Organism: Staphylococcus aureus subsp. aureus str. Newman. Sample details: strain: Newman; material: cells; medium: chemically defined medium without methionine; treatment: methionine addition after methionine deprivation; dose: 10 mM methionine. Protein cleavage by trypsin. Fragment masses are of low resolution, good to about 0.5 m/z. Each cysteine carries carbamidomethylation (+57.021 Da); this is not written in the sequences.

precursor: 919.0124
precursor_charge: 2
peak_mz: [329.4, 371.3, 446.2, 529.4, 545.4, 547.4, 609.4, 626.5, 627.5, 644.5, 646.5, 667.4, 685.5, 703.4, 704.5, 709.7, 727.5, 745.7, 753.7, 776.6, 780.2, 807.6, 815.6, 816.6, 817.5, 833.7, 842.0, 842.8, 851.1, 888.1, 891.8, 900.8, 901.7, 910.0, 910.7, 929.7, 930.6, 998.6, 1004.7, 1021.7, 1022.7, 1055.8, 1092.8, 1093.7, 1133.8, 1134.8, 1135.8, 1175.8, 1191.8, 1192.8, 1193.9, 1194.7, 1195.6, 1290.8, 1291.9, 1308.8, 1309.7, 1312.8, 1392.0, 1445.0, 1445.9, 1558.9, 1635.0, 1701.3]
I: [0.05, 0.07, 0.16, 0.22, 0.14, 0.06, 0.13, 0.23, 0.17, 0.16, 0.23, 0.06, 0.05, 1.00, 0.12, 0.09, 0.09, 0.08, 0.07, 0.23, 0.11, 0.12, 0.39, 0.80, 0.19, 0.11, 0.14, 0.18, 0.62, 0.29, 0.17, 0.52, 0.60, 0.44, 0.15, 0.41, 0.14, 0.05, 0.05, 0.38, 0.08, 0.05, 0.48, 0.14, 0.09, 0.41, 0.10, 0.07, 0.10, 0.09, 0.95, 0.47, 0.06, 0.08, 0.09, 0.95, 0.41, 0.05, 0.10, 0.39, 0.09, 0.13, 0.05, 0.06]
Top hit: K(+8)AANK(+8)DTYILGTVGGFR(+10), probability 99%
Modified residues: a heavy SILAC label on K1, a heavy SILAC label on K5 and a heavy SILAC label on R17
Elemental formula: C63[13C]18H131N15[15N]8O24
Monoisotopic mass: 1836.0104 Da
Bonds covered: 14 of 16
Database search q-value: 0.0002
Organism: Staphylococcus aureus
Residues whose order the peaks leave open: F16-R17
Matched peaks: y3-H2O = 371.3; y4 = 446.2; b5 = 529.4; y5 = 545.4; b6-H2O = 626.5; b6 = 644.5; y6 = 646.5; y7-H2O = 685.5; y7 = 703.4; y7 13C = 704.5; b7-H2O = 727.5; b7 = 745.7; b15++ = 753.7; y14++ = 780.2; y15++ = 815.6; y8 = 816.6; y8 13C = 817.5; y16-H2O++ = 842.0; y16++ = 851.1; precursor-H2O++ = 910.0; y9 = 929.7; y9 13C = 930.6; b9-NH3 = 1004.7; b9 = 1021.7; b9 13C = 1022.7; y10 = 1092.8; y10 13C = 1093.7; b10 = 1134.8; b10 13C = 1135.8; y11-H2O = 1175.8; b11 = 1191.8; b11 13C = 1192.8; y11 = 1193.9; y11 13C = 1194.7; y12-H2O = 1290.8; y12 = 1308.8; y12 13C = 1309.7; b13 = 1392.0; y13 = 1445.0; y13 13C = 1445.9; y14 = 1558.9; b16-H2O = 1635.0